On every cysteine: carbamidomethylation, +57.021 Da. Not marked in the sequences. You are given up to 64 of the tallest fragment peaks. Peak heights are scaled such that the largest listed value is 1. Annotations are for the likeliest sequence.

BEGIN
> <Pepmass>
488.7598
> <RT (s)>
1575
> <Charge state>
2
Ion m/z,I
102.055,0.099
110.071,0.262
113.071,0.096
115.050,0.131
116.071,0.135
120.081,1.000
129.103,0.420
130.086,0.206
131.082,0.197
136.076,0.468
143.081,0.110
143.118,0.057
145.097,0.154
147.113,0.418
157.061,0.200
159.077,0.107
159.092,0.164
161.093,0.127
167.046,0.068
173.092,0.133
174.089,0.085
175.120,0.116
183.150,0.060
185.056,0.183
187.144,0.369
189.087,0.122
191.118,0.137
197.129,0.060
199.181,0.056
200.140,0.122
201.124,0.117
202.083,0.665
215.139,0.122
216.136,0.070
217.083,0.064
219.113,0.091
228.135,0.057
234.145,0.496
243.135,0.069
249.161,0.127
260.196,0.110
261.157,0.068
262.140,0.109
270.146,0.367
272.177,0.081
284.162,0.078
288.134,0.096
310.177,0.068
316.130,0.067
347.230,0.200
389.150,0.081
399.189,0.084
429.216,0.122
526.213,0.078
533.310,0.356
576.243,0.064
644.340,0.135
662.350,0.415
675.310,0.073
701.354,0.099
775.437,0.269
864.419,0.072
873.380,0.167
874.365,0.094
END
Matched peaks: 202.083 [b2]; 234.145 [y2]; 129.103 [y1-18]; 147.113 [y1]; 662.350 [y5]; 533.310 [y4]; 775.437 [y6]; 130.086 [y1-17]; 347.230 [y3]; 185.056 [b2-17]; 159.092 [W immonium]; 644.340 [y5-18]; 429.216 [internal-IEW]; 102.055 [E immonium]; 174.089 [a2]; 216.136 [y2-18]
Top candidate: SNIEWLSK
Posterior probability: 0.99
PTMs: none | Elemental formula: C44H69N11O14 | Calculated monoisotopic mass: 975.5025 Da | Intensity explained: 39% | Cleavages seen: 6 of 7 | Neutral mass: 975.505 Da

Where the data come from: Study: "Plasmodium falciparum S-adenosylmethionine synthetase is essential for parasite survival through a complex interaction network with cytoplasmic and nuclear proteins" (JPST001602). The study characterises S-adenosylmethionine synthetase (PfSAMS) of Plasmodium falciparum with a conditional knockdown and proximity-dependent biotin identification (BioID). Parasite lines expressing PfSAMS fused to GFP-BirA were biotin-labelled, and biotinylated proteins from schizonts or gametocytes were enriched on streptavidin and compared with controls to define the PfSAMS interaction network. Conditions of this sample: organism: Plasmodium falciparum; strain: NF54; extract: streptavidin pull-down of biotinylated proteins; method: nanoLC-MS/MS Orbitrap Exploris 480 DDA positive mode. The peptides result from digestion with trypsin. Note that fragmentation was by HCD.